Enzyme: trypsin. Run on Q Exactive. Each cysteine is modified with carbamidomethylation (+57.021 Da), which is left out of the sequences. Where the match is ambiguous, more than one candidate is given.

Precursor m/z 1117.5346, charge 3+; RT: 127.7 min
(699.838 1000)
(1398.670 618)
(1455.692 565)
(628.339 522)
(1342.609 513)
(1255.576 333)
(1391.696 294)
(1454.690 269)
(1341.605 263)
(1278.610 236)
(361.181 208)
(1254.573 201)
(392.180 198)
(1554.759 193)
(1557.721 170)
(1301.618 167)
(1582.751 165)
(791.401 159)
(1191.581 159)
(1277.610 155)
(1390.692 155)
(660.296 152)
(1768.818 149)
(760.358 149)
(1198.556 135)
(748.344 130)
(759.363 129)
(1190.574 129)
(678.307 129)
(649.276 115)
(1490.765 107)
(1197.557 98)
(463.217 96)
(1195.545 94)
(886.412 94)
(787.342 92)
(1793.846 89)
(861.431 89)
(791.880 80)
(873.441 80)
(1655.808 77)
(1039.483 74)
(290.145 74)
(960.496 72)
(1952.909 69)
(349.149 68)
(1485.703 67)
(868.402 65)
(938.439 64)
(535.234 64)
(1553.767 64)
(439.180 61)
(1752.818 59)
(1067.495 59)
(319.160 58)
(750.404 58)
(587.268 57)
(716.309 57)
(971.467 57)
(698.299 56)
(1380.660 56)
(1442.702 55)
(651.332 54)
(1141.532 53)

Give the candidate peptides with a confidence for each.
ATGDELEAVAEKIDDPNPSPPEDVIVNSEDGK 99%

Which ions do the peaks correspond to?
y3 = 319.160, internal PPED = 439.180, y5 = 535.234, b6 = 587.268, y6 = 649.276, internal PPEDVI = 651.332, b7-H2O = 698.299, y13++ = 699.838, b7 = 716.309, y7 = 748.344, b8 = 787.342, y15++ = 791.880, y8 = 861.431, b9-H2O = 868.402, b9 = 886.412, y9 = 960.496, y22++ = 1197.557, y12 = 1301.618, y13-H2O = 1380.660, y13 = 1398.670, b14 = 1442.702, y14 = 1485.703, b15 = 1557.721, y15 = 1582.751, b17 = 1768.818, y17 = 1793.846, b19 = 1952.909
Another precursor seems to contribute: DLYANTVLSGGTTM(ox)YPGIADR [z=2] - y2 = 290.145, y3 = 361.181, b3 = 392.180, b4 = 463.217, y6 = 628.339, b6 = 678.307, y7 = 791.401, y8 = 938.439, y9 = 1039.483, y12 = 1254.573, y13 = 1341.605, y14 = 1454.690, y15 = 1553.767